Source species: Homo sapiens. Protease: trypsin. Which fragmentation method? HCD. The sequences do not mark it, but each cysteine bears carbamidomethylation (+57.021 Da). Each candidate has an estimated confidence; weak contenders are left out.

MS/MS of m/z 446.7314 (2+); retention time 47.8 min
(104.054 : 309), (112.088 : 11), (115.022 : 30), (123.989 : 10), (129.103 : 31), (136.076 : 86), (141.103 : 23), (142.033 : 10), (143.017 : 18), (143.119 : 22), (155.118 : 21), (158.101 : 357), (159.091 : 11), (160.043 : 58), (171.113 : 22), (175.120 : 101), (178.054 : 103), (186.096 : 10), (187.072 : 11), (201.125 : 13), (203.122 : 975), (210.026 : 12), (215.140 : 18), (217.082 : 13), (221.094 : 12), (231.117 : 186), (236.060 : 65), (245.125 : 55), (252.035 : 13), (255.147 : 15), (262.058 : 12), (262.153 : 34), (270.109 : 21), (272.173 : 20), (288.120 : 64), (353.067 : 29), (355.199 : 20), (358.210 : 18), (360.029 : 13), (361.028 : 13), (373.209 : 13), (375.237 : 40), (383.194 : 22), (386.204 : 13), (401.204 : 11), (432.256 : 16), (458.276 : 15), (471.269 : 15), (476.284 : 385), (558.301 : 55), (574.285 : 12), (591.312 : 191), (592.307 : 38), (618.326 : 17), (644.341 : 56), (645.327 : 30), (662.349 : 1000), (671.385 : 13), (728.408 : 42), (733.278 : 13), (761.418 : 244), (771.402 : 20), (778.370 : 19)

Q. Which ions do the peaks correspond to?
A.
* 104.054 = Imm-M
* 112.088 = Imm-R-NH3
* 143.119 = int(VA-CO)
* 171.113 = int(VA)
* 175.120 = y1
* 187.072 = int(AD)
* 201.125 = int(IS)
* 203.122 = a2
* 215.140 = int(TI)
* 217.082 = int(DT)
* 231.117 = b2
* 245.125 = y2-NH3
* 262.153 = y2
* 270.109 = int(ADT-H2O)
* 288.120 = int(ADT)
* 358.210 = y3-NH3
* 375.237 = y3
* 401.204 = int(ADTI)
* 458.276 = y4-H2O
* 476.284 = y4
* 574.285 = y5-NH3
* 591.312 = y5
* 644.341 = y6-H2O
* 645.327 = y6-NH3
* 662.349 = y6
* 761.418 = y7

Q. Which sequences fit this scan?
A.
1. MVADTISR: confident, 99%

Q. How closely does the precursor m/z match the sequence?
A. The expected m/z is 446.7315, making the error -0.2 ppm.

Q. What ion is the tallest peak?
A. The signal at m/z 662.349 corresponds to y6, namely the last 6 residues (ADTISR), charge 1+.